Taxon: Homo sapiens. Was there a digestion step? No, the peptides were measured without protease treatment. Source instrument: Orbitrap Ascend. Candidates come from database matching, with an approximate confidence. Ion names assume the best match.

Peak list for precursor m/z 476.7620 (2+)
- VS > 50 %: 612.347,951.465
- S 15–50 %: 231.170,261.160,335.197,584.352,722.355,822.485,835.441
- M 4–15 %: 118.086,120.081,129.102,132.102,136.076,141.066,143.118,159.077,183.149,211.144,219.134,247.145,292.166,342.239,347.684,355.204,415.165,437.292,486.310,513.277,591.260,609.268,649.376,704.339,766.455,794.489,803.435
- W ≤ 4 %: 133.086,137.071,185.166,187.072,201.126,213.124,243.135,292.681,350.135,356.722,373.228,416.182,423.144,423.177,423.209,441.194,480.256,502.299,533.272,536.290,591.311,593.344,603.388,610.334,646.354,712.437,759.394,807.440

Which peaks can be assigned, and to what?
y1+ +V at 118.086; y2+ +L at 231.170; y5+ +KMI at 603.388; y6+ +Y at 766.455; b2+ +GE at 187.072; b3+ +Y at 350.135; b5+ +KM at 609.268; b6+ +I at 722.355; b7+ +L at 835.441; b5-H2O+ at 591.260; b6-H2O+ at 704.339; a2+ at 159.077; a7+ at 807.440; int(KMI) at 373.228; int(YKM) at 423.209; int(KMIL) at 486.310; int(YKMI) at 536.290; immonium Y at 136.076

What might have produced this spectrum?
GEYKMILV (firm, 98%)

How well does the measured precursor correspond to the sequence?
The m/z should be 476.7622 in theory, so the error is -0.5 ppm.

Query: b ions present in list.
b2, b3, b5, b6 and b7.

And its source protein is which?
Peptidyl-tRNA hydrolase 2, mitochondrial (PTRH2, Q9Y3E5), residues 63 to 70.